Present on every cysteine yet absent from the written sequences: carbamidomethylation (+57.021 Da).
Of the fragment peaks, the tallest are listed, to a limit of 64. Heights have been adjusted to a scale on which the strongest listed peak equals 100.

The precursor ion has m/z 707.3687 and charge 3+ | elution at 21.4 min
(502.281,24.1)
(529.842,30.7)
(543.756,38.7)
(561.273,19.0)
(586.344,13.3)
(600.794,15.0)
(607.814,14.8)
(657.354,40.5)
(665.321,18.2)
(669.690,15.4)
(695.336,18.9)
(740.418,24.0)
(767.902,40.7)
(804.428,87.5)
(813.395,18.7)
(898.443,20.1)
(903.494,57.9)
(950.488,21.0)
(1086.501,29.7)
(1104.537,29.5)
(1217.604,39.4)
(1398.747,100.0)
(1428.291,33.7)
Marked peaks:
- y7, 657.35
- y8, 804.43
- y9, 903.49
- y14, 1398.75
- b12, 1104.54
- b13, 1217.60
- b10-H2O, 898.44
- b12-H2O, 1086.50
- b12-H2O^2+, 543.76
- b13-NH3^2+, 600.79
Best candidate: TSSGSSSKPPSTIVFGN[Deamidated]AAVPK
Est. probability: 55%
Not ruled out: something else (prob. 45%)

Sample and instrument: This one is from Arabidopsis thaliana. Recorded for this sample: material: rosette leaf, StrepTactin affinity eluate. Proteins were subjected to digestion with trypsin. Data acquired on Q Exactive.